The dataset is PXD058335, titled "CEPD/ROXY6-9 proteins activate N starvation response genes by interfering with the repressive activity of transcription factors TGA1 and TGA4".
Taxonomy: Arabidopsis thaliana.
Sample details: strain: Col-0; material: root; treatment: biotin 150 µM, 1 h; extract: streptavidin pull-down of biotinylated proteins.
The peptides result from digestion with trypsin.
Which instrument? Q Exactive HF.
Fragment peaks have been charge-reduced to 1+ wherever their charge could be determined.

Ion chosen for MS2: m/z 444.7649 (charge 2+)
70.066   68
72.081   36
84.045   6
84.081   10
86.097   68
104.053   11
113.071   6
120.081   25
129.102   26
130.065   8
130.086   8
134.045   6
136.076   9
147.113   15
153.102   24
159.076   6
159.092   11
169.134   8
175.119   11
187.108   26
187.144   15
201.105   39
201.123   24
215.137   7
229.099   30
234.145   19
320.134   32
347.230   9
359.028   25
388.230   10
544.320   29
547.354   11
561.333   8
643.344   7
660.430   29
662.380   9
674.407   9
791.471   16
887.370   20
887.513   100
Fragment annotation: 70.066: imm(P), 84.081: imm(K-NH3), 86.097: imm(L/I), 104.053: imm(M), 129.102: y1-H2O, 130.086: y1-NH3, 147.113: y1, 201.105: a2, 229.099: b2, 234.145: y2, 347.230: y3, 660.430: y6, 791.471: y7
Ranking:
1) PMISLLSK (99%)
PTMs: none
Precursor error: +0.2 ppm
Explained intensity: 42%
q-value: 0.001
Neutral mass: 887.515 Da